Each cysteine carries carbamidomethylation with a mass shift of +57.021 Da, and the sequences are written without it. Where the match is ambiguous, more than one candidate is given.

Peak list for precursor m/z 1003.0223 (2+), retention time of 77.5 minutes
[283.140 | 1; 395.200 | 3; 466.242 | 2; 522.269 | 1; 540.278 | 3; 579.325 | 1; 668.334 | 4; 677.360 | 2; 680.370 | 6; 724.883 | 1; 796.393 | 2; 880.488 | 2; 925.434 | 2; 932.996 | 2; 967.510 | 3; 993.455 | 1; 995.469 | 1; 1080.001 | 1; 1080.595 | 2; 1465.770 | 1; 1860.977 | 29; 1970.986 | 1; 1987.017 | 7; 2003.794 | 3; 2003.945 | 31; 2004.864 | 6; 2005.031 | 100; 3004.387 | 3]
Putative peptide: GSPGQIQQELSSITLAGYR
Probability correct: 99%
Modifications: none
Chemical formula: C86H141N25O30
Monoisotopic mass: 2004.0276 Da
Mass error: +1.2 ppm
Bonds covered: 11 of 18
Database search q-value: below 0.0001
What each peak is:
2005.03  prec
1860.98  y17
680.37  y6
668.33  b7
540.28  b6
967.51  y9
395.20  y3
925.43  b9
466.24  y4
880.49  y8
796.39  b8
1080.60  y10
1465.77  y13
283.14  int. PGQ
522.27  b6-H2O
579.33  y5
724.88  y13-NH3++

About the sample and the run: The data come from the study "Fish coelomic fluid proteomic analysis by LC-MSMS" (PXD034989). The enzyme used for digestion was trypsin. Acquisition was done on timsTOF Pro.